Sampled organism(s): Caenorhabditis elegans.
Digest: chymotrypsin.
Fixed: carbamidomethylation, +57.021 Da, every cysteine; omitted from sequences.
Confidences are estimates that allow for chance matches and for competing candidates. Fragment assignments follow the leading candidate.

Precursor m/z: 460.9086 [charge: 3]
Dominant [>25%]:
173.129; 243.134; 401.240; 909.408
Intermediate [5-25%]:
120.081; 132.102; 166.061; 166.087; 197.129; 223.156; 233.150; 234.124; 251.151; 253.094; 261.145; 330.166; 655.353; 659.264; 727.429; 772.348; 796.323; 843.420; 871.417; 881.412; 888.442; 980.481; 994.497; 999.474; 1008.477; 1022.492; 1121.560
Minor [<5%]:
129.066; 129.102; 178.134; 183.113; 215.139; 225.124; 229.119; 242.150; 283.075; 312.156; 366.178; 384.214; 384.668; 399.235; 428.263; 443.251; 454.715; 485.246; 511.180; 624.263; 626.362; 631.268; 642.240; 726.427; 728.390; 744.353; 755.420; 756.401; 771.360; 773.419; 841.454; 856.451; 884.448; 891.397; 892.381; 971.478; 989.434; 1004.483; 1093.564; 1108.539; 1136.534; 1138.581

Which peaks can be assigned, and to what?
243.134 y2-NH3; 909.408 b7; 251.151 b2; 1022.492 b8; 132.102 y1; 994.497 a8; 881.412 a7; 223.156 a2; 1121.560 b9; 1093.564 a9; 366.178 b3; 242.150 y2-H2O; 891.397 b7-H2O; 1004.483 b8-H2O; 892.381 b7-NH3; 624.263 b5; 399.235 int(ERL); 511.180 int(HDEE)

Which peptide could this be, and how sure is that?
IHDEEERLVQL, 98%

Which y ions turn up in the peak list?
y1.

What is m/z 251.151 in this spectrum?
m/z 251.151 is b2: the first 2 residues (IH), charge 1+.